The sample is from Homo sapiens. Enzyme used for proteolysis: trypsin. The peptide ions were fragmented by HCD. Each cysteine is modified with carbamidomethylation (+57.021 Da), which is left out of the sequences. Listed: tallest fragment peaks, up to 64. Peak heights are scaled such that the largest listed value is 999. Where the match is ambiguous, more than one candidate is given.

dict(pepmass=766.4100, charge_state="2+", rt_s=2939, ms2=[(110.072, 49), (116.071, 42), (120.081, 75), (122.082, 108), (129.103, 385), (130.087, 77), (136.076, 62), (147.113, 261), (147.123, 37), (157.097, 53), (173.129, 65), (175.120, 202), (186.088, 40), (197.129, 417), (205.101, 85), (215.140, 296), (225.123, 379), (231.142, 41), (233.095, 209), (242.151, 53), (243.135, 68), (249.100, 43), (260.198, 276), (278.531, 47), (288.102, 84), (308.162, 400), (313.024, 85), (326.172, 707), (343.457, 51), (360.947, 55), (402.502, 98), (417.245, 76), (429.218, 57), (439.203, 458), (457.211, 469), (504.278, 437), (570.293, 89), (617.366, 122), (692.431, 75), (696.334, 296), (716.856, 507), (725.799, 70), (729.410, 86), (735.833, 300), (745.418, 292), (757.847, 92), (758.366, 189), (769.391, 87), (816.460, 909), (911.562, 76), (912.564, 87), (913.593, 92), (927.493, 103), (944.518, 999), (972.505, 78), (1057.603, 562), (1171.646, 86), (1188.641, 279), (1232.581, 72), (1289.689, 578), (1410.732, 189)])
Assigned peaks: [(116.07, "a(1)"), (175.12, "y(1)"), (205.10, "int(TM-28)"), (215.14, "a(2)"), (225.12, "b(2)-18"), (233.10, "int(TM)"), (242.15, "int(LQ)"), (243.14, "b(2)"), (326.17, "b(3)-18"), (417.25, "y(3)"), (457.21, "b(4)-18"), (504.28, "y(4)"), (570.29, "b(5)-18"), (617.37, "y(5)"), (745.42, "y(6)"), (769.39, "b(7)-18"), (816.46, "y(7)"), (927.49, "y(8)-17"), (944.52, "y(8)"), (1057.60, "y(9)"), (1188.64, "y(10)"), (1289.69, "y(11)")]
Sequences that fit: {"[+42.0106]-TVTMLQAQLSLER": "99%"}
Modified residues: acetylation on the N-terminus; Formula: C65H114N18O22S; Bond coverage: 10 of 12; Precursor neutral mass: 1530.805 Da